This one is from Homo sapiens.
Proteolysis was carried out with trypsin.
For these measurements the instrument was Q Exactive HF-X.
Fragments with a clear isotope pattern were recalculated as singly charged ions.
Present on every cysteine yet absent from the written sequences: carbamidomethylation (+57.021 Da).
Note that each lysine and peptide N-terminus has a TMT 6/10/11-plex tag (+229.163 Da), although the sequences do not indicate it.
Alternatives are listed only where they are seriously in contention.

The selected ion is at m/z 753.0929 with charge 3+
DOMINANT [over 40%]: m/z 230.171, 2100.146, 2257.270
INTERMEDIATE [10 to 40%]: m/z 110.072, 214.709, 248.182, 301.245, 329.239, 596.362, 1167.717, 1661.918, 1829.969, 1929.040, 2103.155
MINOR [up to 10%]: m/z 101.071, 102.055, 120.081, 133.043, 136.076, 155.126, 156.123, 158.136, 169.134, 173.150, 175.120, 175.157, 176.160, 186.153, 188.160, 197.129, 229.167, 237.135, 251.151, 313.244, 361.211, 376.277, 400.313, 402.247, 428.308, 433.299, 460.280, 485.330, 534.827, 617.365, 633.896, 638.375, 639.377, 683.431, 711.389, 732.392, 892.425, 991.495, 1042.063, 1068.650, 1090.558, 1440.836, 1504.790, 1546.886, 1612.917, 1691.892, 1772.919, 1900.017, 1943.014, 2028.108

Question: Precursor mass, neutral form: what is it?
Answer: Subtract 1.00728 from the m/z and multiply the result by 3: 2256.257 Da.

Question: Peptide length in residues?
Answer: Residue count: 14.

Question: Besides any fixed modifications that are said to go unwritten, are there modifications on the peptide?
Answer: None.

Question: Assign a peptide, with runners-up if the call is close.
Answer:
- VVGCSCVVVKDYGK: almost certain

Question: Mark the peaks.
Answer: 133.04 is Imm-C(cam); 136.08 is Imm-Y; 230.17 is cleaved tag; 301.25 is a1; 329.24 is b1; 376.28 is y1; 400.31 is a2; 428.31 is b2; 433.30 is y2; 485.33 is b3; 534.83 is y5++; 596.36 is y3; 633.90 is y7++; 683.43 is y8++; 711.39 is y4; 732.39 is b5; 892.43 is b6; 991.50 is b7; 1068.65 is y5; 1090.56 is b8; 1167.72 is y6; 1546.89 is b10; 1612.92 is y10; 1661.92 is b11; 1829.97 is y12; 1929.04 is y13; 2257.27 is parent